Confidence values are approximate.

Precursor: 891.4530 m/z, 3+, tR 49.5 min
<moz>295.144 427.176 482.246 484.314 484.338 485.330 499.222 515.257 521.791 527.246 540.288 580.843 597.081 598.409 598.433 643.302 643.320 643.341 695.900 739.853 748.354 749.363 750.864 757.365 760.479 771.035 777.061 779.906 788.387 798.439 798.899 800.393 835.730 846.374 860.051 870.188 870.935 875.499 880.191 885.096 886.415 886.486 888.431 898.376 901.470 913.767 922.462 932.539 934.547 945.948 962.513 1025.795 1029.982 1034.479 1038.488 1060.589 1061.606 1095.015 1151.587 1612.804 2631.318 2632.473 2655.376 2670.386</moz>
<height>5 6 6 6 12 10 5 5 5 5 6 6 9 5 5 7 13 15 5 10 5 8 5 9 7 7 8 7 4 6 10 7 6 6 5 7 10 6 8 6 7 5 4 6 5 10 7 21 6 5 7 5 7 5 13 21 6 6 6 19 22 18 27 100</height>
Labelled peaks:
| m/z | ion |
|---|---|
| 1060.589 | y9 |
| 932.539 | y8 |
| 1612.804 | b16 |
| 1038.488 | b20²⁺ |
| 484.338 | y4 |
| 870.935 | b17²⁺ |
| 757.365 | b15²⁺ |
| 1029.982 | b20-NH3²⁺ |
| 760.479 | y6 |
| 1095.015 | b21²⁺ |
| 898.376 | b9-NH3 |
| 875.499 | y7 |
| 521.791 | y9-H2O²⁺ |
| 748.354 | b15-H2O²⁺ |
Best hit: KAGDSTPEELANATQVQGDYLPIVR (90%)
Theoretical neutral mass: 2671.3453 Da
Explained intensity: 24%
Cleavages seen: 7 of 24
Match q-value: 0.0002
Measured neutral mass: 2671.337 Da
Order not shown by the fragments: K1-Q15, P22-R25

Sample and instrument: The biological material was derived from Arabidopsis thaliana. Recorded for this sample: material: seedlings; time: 10 days; extract: anti-GFP immunoprecipitation. Digested with trypsin. Instrument: timsTOF Pro (fragmentation by CID).